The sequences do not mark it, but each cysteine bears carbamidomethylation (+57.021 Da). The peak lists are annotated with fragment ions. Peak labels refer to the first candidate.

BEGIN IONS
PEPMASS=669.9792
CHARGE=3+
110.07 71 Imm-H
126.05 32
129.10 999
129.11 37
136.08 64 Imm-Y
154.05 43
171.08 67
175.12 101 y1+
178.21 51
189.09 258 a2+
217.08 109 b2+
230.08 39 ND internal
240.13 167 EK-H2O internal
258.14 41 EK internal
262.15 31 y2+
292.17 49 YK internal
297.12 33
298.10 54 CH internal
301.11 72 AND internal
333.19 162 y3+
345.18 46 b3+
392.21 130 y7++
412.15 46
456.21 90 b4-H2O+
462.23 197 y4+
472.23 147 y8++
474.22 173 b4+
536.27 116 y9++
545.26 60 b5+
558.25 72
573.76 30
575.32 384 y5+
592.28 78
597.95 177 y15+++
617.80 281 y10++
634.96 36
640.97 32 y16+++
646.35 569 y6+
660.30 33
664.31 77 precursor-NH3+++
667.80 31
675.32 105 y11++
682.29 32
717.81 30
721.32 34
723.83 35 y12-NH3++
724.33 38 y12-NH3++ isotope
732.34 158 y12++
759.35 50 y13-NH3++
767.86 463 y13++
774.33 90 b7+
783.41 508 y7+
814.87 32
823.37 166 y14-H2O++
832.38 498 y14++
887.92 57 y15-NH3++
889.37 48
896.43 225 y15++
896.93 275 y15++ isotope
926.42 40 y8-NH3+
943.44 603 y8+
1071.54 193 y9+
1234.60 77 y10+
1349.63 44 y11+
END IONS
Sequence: SEKEANDYKCHALEASR, 99%
Modified residues: only the fixed ones
Formula: C82H130N26O31S
Mass error: +2.1 ppm
Share of listed intensity explained: 81%
Precursor neutral mass: 2006.916 Da
Stretches of unproven order: none

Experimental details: The sample derives from Borreliella burgdorferi. The sample: run type: fraction series; strain: B31-5A4; extract: total proteome, high pH reversed-phase fractionation; fraction: fraction 10.